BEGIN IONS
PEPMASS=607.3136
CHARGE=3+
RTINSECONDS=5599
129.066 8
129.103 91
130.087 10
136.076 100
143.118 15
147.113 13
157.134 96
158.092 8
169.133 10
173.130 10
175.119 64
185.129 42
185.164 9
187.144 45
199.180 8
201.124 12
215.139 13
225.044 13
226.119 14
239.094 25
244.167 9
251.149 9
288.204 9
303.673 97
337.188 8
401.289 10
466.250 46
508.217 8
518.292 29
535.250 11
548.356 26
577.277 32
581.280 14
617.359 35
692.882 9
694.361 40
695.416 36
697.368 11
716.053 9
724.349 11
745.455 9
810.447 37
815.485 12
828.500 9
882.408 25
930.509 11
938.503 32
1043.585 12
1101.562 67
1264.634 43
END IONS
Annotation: [(129.066, "int(AG)"), (136.076, "Imm-Y"), (157.134, "a2"), (158.092, "y1-NH3"), (175.119, "y1"), (185.129, "b2"), (288.204, "y2"), (401.289, "y3"), (548.356, "y4"), (695.416, "y5"), (810.447, "y6"), (938.503, "y7"), (1101.562, "y8"), (1264.634, "y9")]
Possible peptides: {"ALAGDKYYQDFFILR": "strong"}
Mass error: -6.3 ppm
Cleavages seen: 10 of 14
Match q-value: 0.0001
Measured neutral mass: 1818.919 Da

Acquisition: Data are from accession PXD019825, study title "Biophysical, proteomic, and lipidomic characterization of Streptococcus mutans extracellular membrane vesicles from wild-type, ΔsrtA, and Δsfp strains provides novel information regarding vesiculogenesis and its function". This sample is of Streptococcus mutans serotype C origin. Recorded for this sample: material: cytoplasmic membrane; medium: Terleckyj defined medium; genotype: wild type. Peptides were produced with trypsin as the protease. Measured on Q Exactive HF.